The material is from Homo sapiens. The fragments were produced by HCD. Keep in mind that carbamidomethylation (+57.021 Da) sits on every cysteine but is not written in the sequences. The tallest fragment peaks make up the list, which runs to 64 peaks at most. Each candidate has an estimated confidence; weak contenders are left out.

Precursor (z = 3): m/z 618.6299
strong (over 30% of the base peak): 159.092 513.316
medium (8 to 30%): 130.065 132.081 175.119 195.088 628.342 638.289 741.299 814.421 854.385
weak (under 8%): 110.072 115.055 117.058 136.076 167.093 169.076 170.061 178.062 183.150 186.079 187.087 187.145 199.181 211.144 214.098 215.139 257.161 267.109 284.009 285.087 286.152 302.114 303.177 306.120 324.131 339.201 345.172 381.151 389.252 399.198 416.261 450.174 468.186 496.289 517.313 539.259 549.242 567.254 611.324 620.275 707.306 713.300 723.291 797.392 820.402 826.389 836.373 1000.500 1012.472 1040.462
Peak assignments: 513.316 y4+, 159.092 immonium W, 814.421 y6+, 628.342 y5+, 854.385 b8+, 741.299 b7+, 175.119 y1+, 1040.462 b9+, 1000.500 y7+, 257.161 y4++, 324.131 b3+, 496.289 y4-NH3+, 826.389 a8+, 286.152 y2-NH3+, 836.373 b8-H2O+, 303.177 y2+, 110.072 immonium H, 399.198 y6-NH3++, 183.150 int PI-CO, 416.261 y3+, 302.114 int WD, 723.291 b7-H2O+, 306.120 b3-H2O+, 1012.472 a9+, 339.201 int PIQ, 267.109 b2+, 713.300 a7+, 797.392 y6-NH3+, 211.144 int PI
Candidates:
1. HEGSVACLWWDPIQR (confidence 99%)
Modifications: only the fixed ones; Formula: C83H120N24O23S; Error: -0.0 ppm; Intensity explained: 73%; From protein: WD repeat and FYVE domain-containing protein 1 (WDFY1, Q8IWB7); Measured neutral mass: 1852.868 Da